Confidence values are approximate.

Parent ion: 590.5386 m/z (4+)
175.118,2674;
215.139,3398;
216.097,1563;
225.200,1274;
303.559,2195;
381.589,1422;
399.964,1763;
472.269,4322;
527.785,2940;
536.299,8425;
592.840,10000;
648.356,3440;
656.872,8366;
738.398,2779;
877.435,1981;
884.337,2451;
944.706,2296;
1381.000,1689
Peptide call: SQM(ox)DKDYYQLQAVLEAERR
How sure: 90%
PTMs: oxidation on M3
Calculated mass: 2358.1274 Da
Error: -0.9 ppm
Bonds covered: 8 of 18
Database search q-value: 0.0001
Protein match: Rho-associated protein kinase 1 (ROCK1, Q8MIT6)
Residues: 4-22
Species: Bos taurus
Observed mass: 2358.125 Da
Stretches of unproven order: S1-Q2, M3-K5, D6-Y7, A12-R18
Ions assigned:
175.118  y1
216.097  b2
472.269  y8 2+
527.785  y9-NH3 2+
536.299  y9 2+
592.840  y10 2+
648.356  y11-NH3 2+
656.872  y11 2+
738.398  y12 2+
877.435  y14 2+
884.337  b7

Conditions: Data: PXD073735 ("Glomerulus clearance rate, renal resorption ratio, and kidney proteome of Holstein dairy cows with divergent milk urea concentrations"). The origin of the sample is Bos taurus. Recorded for this sample: strain: German Holstein; material: kidney cortex and medulla; medium: total mixed ration, 15% crude protein. Protein cleavage by trypsin. For these measurements the instrument was Q Exactive HF.